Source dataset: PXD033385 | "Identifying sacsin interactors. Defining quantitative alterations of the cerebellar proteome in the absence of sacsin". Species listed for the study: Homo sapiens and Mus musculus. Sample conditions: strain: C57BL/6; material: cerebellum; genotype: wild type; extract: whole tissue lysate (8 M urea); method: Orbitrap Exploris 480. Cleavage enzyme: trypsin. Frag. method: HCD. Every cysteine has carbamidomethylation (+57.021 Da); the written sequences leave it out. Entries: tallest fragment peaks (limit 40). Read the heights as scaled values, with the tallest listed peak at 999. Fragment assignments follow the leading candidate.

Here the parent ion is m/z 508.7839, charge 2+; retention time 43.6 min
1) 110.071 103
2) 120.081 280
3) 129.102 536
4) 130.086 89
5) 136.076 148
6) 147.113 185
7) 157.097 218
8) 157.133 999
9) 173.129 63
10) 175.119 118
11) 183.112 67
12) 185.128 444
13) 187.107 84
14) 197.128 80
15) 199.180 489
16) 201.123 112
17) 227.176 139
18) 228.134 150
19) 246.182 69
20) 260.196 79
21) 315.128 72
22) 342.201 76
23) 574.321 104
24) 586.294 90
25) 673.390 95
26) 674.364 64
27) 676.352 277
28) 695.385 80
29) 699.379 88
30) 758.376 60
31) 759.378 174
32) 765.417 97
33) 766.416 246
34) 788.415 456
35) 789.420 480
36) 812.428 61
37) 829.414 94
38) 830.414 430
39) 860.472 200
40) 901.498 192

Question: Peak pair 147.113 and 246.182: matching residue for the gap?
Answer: The gap amounts to 99.069; the matching residue is valine (V) at residue mass 99.068.

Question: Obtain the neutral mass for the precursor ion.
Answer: A neutral mass of 1015.553 Da follows from (m/z − 1.00728) × 2.

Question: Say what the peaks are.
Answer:
147.113: y1 +K
246.182: y2 +V
676.352: y6
860.472: y8 +AL
157.097: b2 +GV
228.134: b3 +A
130.086: y1-NH3
129.102: a2

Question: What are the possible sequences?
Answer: GVALSLDDVK - 99%

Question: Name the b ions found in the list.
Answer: b2 and b3.

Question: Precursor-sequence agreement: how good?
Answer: The expected m/z is 508.7848, making the error -1.7 ppm.